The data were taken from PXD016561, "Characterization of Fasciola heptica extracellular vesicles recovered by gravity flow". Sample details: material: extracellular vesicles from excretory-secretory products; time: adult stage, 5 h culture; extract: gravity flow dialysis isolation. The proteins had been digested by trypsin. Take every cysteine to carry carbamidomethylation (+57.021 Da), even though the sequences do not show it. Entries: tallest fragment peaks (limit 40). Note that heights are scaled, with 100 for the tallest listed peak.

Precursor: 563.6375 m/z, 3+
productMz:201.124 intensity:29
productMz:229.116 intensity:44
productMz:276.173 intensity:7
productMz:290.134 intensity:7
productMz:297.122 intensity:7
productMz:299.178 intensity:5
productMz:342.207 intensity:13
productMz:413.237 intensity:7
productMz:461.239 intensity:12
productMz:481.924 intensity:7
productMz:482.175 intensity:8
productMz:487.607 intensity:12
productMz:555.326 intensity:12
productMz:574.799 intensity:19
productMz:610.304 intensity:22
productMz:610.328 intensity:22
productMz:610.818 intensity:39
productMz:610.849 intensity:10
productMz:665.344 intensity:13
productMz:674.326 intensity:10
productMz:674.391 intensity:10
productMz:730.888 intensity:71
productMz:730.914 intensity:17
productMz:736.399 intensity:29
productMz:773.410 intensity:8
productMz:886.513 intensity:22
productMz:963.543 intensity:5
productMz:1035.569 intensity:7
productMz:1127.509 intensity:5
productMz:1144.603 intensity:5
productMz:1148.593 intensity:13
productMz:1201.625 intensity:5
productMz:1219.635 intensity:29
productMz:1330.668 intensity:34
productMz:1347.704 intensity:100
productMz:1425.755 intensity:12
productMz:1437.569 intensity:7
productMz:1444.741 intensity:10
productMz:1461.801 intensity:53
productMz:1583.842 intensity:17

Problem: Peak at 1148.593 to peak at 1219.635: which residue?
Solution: The spacing comes out at 71.042. That corresponds to alanine (A), residue mass 71.037.

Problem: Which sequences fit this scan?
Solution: DLLQANANIFKEQGK, probability 99%

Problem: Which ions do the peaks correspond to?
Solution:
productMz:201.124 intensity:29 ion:a2
productMz:229.116 intensity:44 ion:b2
productMz:276.173 intensity:7 ion:internal FK
productMz:290.134 intensity:7 ion:?
productMz:297.122 intensity:7 ion:?
productMz:299.178 intensity:5 ion:?
productMz:342.207 intensity:13 ion:b3
productMz:413.237 intensity:7 ion:?
productMz:461.239 intensity:12 ion:y4
productMz:481.924 intensity:7 ion:?
productMz:482.175 intensity:8 ion:?
productMz:487.607 intensity:12 ion:?
productMz:555.326 intensity:12 ion:?
productMz:574.799 intensity:19 ion:y10^2
productMz:610.304 intensity:22 ion:?
productMz:610.328 intensity:22 ion:y11^2
productMz:610.818 intensity:39 ion:?
productMz:610.849 intensity:10 ion:?
productMz:665.344 intensity:13 ion:y12-H2O^2
productMz:674.326 intensity:10 ion:?
productMz:674.391 intensity:10 ion:?
productMz:730.888 intensity:71 ion:y13^2
productMz:730.914 intensity:17 ion:?
productMz:736.399 intensity:29 ion:y6
productMz:773.410 intensity:8 ion:?
productMz:886.513 intensity:22 ion:?
productMz:963.543 intensity:5 ion:y8
productMz:1035.569 intensity:7 ion:?
productMz:1127.509 intensity:5 ion:?
productMz:1144.603 intensity:5 ion:?
productMz:1148.593 intensity:13 ion:y10
productMz:1201.625 intensity:5 ion:y11-H2O
productMz:1219.635 intensity:29 ion:y11
productMz:1330.668 intensity:34 ion:y12-NH3
productMz:1347.704 intensity:100 ion:y12
productMz:1425.755 intensity:12 ion:?
productMz:1437.569 intensity:7 ion:?
productMz:1444.741 intensity:10 ion:?
productMz:1461.801 intensity:53 ion:?
productMz:1583.842 intensity:17 ion:?